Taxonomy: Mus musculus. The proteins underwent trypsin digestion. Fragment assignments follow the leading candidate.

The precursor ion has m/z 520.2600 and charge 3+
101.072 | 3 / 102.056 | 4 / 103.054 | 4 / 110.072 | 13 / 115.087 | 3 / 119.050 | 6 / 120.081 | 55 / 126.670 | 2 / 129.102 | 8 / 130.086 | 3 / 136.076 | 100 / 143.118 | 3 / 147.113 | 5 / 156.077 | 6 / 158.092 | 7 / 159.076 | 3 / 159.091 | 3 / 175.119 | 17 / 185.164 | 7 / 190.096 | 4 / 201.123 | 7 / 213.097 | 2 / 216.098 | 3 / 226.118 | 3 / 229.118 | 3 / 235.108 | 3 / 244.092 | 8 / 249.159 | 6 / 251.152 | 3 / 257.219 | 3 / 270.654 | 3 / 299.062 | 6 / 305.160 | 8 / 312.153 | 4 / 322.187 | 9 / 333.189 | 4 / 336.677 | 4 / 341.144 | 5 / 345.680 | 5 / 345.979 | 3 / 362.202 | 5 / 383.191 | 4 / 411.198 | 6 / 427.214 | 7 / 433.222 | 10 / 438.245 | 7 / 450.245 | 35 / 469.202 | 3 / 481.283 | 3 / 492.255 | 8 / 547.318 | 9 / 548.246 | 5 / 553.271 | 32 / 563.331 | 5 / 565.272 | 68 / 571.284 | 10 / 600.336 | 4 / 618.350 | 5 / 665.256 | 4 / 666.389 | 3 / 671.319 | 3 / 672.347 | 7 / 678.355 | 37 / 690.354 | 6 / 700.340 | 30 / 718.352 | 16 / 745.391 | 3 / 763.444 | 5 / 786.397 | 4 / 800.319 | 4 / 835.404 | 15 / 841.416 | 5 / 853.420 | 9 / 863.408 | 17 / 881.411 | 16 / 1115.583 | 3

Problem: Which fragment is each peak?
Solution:
175.119: y1
322.187: y2
450.245: y3
565.272: y4
678.355: y5
841.416: y6
571.284: b5
718.352: b6
881.411: b7
158.092: y1-NH3
305.160: y2-NH3
433.222: y3-NH3
548.246: y4-NH3
438.245: b4-H2O
553.271: b5-H2O
700.340: b6-H2O
863.408: b7-H2O
102.056: a1
159.076: a2
690.354: a6
853.420: a7
201.123: internal-LD-CO
216.098: internal-DQ-CO
229.118: internal-LD
244.092: internal-DQ
101.072: immonium Q
120.081: immonium F
136.076: immonium Y

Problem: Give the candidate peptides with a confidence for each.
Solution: {"EGLRDFYLDQFR": "99%"}